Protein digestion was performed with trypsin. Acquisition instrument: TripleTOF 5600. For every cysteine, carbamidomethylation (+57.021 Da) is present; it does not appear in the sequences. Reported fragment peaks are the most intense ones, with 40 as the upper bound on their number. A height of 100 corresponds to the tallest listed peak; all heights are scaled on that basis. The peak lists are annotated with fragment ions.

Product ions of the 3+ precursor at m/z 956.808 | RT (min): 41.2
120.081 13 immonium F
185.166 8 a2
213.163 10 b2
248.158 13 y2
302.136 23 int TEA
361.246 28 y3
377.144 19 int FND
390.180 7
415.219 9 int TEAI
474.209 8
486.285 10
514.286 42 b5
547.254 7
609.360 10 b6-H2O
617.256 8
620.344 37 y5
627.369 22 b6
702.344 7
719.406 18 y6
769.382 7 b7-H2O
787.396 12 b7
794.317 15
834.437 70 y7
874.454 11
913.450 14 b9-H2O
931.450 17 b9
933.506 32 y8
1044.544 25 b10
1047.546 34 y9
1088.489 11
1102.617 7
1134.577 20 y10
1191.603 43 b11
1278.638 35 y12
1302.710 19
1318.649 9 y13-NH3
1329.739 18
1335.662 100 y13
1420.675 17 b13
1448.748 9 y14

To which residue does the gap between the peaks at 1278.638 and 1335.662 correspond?
Spacing 57.024 -> glycine (G), residue mass 57.021.

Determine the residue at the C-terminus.
Lysine, written K.

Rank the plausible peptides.
LVTEAICSGIFNDLGSGSNVDVCVITK (99%)

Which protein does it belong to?
Proteasome subunit beta (E6C27_scaffold131G001020, A0A5A7UDT6), residues 193 to 219.

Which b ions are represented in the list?
b2, b5, b6, b7, b9, b10, b11 and b13.

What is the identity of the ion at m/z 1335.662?
m/z 1335.662 represents y13, namely the last 13 residues (GSGSNVDVCVITK), charge 1+.